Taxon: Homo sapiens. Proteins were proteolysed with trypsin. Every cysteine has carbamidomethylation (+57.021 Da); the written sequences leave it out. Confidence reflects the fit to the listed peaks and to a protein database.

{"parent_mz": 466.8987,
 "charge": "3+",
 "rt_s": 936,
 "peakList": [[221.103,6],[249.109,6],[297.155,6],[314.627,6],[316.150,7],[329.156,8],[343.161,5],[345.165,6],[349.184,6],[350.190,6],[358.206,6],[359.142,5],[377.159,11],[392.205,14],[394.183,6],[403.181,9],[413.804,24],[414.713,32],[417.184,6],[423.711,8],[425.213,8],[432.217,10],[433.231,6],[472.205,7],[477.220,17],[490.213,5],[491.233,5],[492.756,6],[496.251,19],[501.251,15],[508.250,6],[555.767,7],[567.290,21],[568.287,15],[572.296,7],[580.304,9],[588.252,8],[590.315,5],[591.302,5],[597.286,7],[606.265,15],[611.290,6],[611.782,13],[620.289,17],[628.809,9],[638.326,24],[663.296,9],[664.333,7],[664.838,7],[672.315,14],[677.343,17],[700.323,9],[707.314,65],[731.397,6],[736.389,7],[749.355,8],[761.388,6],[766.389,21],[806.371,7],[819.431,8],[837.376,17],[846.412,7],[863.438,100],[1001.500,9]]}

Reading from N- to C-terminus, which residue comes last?
R (arginine).

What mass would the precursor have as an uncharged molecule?
From (m/z − 1.00728) × 3 we get 1397.674 Da.

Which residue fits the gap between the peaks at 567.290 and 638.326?
For a gap of 71.036, the match is alanine (A), with residue mass 71.037.

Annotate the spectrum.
{"y3": 425.213, "y4": 496.251, "y5": 567.290, "y6": 638.326, "y7": 766.389, "y8": 863.438, "y8 2+": 432.217, "y11 2+": 628.809, "y12 2+": 664.333, "y7-NH3": 749.355, "y8-NH3": 846.412, "y8-NH3 2+": 423.711, "y10-H2O 2+": 555.767, "y11-NH3 2+": 620.289, "internal PQA": 297.155, "internal QQH": 394.183, "internal QQHP": 491.233, "y12 2+ isotope": 664.838}

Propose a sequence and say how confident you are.
AAQQHPQAAASYR
Reliability: almost certain, 99%

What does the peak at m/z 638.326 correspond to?
m/z 638.326 is y6: the last 6 residues (AAASYR), charge 1+.

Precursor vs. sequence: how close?
Theoretical m/z 466.9006; mass error -4.1 ppm.

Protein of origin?
RNA-binding protein 14 (RBM14, Q96PK6), residues 529 to 541.

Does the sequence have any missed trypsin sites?
The peptide contains none.